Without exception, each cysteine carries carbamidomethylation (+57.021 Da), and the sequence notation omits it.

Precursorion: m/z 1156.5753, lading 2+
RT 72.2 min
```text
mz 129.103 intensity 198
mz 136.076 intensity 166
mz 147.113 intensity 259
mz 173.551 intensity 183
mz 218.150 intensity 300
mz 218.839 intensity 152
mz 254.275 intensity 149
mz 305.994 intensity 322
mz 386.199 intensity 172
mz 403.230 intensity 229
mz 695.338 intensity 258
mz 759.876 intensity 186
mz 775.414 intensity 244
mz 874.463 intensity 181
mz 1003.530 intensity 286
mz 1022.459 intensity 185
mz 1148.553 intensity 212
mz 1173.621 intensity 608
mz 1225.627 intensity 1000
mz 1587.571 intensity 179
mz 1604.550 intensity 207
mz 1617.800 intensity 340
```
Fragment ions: 129.103 [y1-18], 136.076 [imm(Y)], 147.113 [y1], 218.150 [y2], 386.199 [y4-17], 403.230 [y4], 695.338 [y6], 759.876 [b13^2], 775.414 [b6], 874.463 [b7], 1003.530 [b8], 1173.621 [b10], 1617.800 [b14]
Call: ILNRYDVEGISEEVYENAAK
How sure: 0.90
Not ruled out: none
Modified residues: none; Chemical formula: C101H158N26O36; Monoisotopic mass: 2311.1332 Da; Mass error: +1.2 ppm; Share of listed intensity explained: 57%; Cleavages seen: 9 of 19; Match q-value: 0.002; Protein's organism: Clostridioides difficile; Stretches of unproven order: I1-D6, G9-I10, S11-E13, Y15-E16, N17-A18

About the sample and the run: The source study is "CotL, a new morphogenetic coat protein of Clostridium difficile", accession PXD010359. Sample: Clostridioides difficile 630. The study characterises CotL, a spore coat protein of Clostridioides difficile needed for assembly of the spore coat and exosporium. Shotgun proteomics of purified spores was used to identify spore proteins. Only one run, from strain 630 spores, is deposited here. The sample: strain: 630; material: spores; extract: total spore proteins, urea 8 M. Cleavage enzyme: trypsin. These are HCD spectra acquired on Q Exactive HF.